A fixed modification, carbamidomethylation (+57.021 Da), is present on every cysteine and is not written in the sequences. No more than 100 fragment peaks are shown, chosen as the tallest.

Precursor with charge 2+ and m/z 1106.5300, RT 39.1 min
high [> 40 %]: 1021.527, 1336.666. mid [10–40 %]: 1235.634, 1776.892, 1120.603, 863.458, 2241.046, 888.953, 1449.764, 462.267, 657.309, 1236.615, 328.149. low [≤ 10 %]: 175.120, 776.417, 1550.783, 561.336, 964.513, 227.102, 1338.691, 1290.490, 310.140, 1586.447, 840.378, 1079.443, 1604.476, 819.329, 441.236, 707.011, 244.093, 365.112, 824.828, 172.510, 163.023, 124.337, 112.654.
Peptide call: SSSSSPETLTDVGTSSQVSSLR
Match probability: 0.99
Modified residues: none
Elemental formula: C88H150N26O40
Mass error: -2.2 ppm
Explained intensity: 80%
Bonds covered: 13 of 21
From protein: Protein FAM221A (FAM221A, A4D161)
Location: 238-259
Residues whose order the peaks leave open: P6-E7, S16-Q17, S19-L21
Assigned peaks:
  175.12 y1+
  227.10 internal PE
  244.09 b3-H2O+
  310.14 internal PET-H2O
  328.15 internal PET
  441.24 internal PETL
  462.27 y4+
  561.34 y5+
  657.31 internal PETLTD
  776.42 y7+
  863.46 y8+
  888.95 y17++
  964.51 y9+
  1021.53 y10+
  1120.60 y11+
  1235.63 y12+
  1336.67 y13+
  1449.76 y14+
  1550.78 y15+
  1776.89 y17+

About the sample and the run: Organism of origin: Homo sapiens. The technique used to fragment the peptides was HCD.